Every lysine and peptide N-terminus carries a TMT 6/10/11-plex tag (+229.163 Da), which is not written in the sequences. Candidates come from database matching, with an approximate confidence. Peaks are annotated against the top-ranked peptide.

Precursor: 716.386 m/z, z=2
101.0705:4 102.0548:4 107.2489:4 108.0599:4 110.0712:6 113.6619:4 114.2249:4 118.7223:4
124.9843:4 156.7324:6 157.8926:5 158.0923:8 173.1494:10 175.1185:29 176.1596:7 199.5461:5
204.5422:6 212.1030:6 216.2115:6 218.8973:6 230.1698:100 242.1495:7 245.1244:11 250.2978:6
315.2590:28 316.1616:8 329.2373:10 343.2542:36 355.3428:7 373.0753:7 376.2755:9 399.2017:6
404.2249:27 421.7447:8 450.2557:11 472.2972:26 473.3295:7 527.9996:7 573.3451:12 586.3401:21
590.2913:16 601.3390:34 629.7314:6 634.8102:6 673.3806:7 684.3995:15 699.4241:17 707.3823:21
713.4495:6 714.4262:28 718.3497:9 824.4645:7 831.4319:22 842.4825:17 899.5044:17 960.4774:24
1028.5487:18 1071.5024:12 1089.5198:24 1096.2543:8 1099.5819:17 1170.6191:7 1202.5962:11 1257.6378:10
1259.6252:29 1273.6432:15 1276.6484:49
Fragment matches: 101.0705 -> imm. Q | 102.0548 -> imm. E | 158.0923 -> y1-NH3 | 175.1185 -> y1 | 230.1698 -> tag ion | 242.1495 -> int LQ | 245.1244 -> y2-NH3 | 315.2590 -> a1 | 316.1616 -> y3-NH3 | 343.2542 -> b1 | 404.2249 -> y4 | 472.2972 -> b2 | 573.3451 -> a3 | 590.2913 -> y6 | 601.3390 -> b3 | 707.3823 -> precursor-H2O++ | 714.4262 -> b4 | 718.3497 -> y7 | 824.4645 -> b5-H2O | 831.4319 -> y8 | 842.4825 -> b5 | 899.5044 -> b6 | 960.4774 -> y9 | 1028.5487 -> b7 | 1071.5024 -> y10-H2O | 1089.5198 -> y10 | 1099.5819 -> b8 | 1170.6191 -> b9
Possible peptides:
1. LEELQGEAASR 0.99
Modified residues: only the fixed ones
Formula: C57[13C]4H103N16[15N]O22
Bond coverage: 10 of 10
From protein: Golgin A3 (GOLGA3, A0A8C0PBI3)
Measured neutral mass: 1430.757 Da

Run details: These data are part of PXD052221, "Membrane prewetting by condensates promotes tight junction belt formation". The sample derives from Canis lupus familiaris. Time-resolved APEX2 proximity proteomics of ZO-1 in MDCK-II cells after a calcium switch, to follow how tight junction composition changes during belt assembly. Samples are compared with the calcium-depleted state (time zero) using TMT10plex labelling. The sample: strain: MDCK-II. Enzymatic digestion was performed using trypsin. Data acquired on Orbitrap Fusion Lumos.